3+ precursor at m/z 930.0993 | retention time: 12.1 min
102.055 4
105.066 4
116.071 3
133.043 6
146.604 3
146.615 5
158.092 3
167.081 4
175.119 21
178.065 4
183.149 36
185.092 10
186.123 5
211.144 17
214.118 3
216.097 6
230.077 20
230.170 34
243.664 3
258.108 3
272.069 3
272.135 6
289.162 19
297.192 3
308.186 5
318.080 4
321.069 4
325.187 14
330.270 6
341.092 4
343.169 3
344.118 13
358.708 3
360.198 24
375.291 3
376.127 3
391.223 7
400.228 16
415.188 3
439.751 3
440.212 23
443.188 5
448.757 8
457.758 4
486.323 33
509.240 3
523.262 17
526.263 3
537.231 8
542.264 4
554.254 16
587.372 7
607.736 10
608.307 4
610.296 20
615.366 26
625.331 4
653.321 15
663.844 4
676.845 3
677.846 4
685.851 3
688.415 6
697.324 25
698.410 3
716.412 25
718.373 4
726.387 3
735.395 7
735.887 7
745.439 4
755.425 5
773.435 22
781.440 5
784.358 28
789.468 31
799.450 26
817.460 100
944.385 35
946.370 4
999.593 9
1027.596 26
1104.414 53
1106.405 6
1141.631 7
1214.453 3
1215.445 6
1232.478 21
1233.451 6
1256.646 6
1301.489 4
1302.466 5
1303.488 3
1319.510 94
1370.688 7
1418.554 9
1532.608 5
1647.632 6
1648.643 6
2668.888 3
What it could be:
* K(+229.16)QETTPINDNVSQC(+57.02)C(+57.02)SSSYANR | firm, 99%
Mods: a TMT 6/10/11-plex tag on K1, carbamidomethylation on C14 and carbamidomethylation on C15 | Formula: C109[13C]4H183N34[15N]O43S2 | Precursor mass error: +0.2 ppm | Matched intensity: 85% | Taxon: Gallus gallus | Precursor neutral mass: 2787.276 Da | Order not shown by the fragments: K1-Q2
Labelled peaks: b5 = 817.460, y11 = 1319.510, y9 = 1104.414, internal PI-28 = 183.149, y8 = 944.385, whole tag = 230.170, b2 = 486.323, a5 = 789.468, y7 = 784.358, b5-18 = 799.450, b7 = 1027.596, b3 = 615.366, b4 = 716.412, y6 = 697.324, y3 = 360.198, internal PIND = 440.212, y1 = 175.119, y10 = 1232.478, internal ND = 230.077, y5 = 610.296, y2 = 289.162, y4 = 523.262, internal PI = 211.144, internal PINDN = 554.254, b5-18^2+ = 400.228, internal PINDNV = 653.321, internal PIN = 325.187, internal NDN = 344.118, y10-18^2+ = 607.736, y12 = 1418.554, b6-18^2+ = 448.757, b8 = 1141.631, b10 = 1370.688, b11^2+ = 735.395, a3 = 587.372, a1 = 330.270, y14 13C = 1648.643, y10-17 = 1215.445, internal SQ = 216.097, b9 = 1256.646, immonium C(cam) = 133.043, y2-17 = 272.135, a4 = 688.415, y14 = 1647.632, b3^2+ = 308.186, internal NV-28 = 186.123, y13 = 1532.608, y11-17 = 1302.466, internal NDNV = 443.188, y11-18 = 1301.489, immonium E = 102.055, internal C(+57.02)C(+57.02) = 321.069, b6^2+ = 457.758, y1-17 = 158.092, b10-18^2+ = 676.845, b10^2+ = 685.851, y10-18 = 1214.453, b4-18 = 698.410, y3-17 = 343.169, internal NV = 214.118, b4^2+ = 358.708, internal QE = 258.108, b11-18^2+ = 726.387, b2^2+ = 243.664, internal SQC(+57.02) = 376.127

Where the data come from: Organism of origin: Gallus gallus. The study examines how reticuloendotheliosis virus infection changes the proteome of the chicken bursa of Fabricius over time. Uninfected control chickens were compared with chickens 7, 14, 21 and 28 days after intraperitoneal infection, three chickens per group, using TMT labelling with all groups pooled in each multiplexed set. Bursa ground in liquid nitrogen, TCA/acetone precipitation, SDS lysis, trypsin digestion, TMT labelling and pooling, high-pH reversed-phase fractionation into 6 fractions; nanoLC (EASY-nLC 1000) Q Exactive Plus DDA. Sample conditions: strain: specific-pathogen-free chicken; material: bursa of Fabricius; fraction: 5. Digestion was done with trypsin. Precursors were fragmented using HCD; instrument: Q Exactive Plus.